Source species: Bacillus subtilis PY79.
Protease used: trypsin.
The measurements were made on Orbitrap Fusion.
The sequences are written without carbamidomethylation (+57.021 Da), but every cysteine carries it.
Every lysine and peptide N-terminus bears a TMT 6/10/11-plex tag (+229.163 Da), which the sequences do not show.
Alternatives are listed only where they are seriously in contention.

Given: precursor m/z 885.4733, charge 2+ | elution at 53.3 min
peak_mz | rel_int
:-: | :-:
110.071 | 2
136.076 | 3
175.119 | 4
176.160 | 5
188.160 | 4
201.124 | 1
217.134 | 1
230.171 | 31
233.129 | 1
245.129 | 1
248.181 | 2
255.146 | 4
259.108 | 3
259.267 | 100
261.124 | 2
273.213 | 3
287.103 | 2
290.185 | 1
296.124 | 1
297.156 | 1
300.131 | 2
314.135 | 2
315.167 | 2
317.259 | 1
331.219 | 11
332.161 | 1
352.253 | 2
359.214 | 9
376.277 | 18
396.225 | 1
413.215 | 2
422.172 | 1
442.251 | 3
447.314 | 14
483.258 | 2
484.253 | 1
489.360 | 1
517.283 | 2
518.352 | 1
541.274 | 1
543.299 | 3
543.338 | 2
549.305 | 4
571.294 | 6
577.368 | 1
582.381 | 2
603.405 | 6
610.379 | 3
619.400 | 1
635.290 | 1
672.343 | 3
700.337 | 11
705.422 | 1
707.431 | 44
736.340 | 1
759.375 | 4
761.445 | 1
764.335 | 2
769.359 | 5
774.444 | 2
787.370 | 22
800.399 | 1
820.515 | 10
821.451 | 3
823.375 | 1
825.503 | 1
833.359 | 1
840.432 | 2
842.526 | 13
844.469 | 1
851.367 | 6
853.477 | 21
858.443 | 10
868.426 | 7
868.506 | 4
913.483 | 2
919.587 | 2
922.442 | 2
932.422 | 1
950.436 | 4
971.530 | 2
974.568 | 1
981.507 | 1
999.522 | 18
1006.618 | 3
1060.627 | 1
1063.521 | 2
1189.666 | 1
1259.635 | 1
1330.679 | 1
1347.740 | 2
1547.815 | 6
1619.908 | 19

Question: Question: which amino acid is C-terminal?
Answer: K, lysine.

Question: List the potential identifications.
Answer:
- EM(+15.99)EESVLPYAK (confidence 99%)

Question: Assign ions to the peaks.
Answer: immonium Y 136.076 | intact tag 230.171 | a1 331.219 | int PYA 332.161 | b1 359.214 | y1 376.277 | b2-CH4SO 442.251 | y2 447.314 | b3-CH4SO 571.294 | y3 610.379 | b3 635.290 | b4-CH4SO 700.337 | y4 707.431 | a4 736.340 | b4 764.335 | b5-CH4SO 787.370 | y5 820.515 | a5 823.375 | b5-H2O 833.359 | b5 851.367 | precursor-CH4SO^2 853.477 | y6 919.587 | a6 922.442 | b6-H2O 932.422 | b6 950.436 | b7-CH4SO 999.522 | y7 1006.618 | b7 1063.521 | b9-CH4SO 1259.635 | b10-CH4SO 1330.679 | y10-CH4SO 1347.740

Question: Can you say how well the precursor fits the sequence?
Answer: The error is -0.1 ppm, given a calculated m/z of 885.4734.

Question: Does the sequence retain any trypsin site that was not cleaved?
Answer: Zero.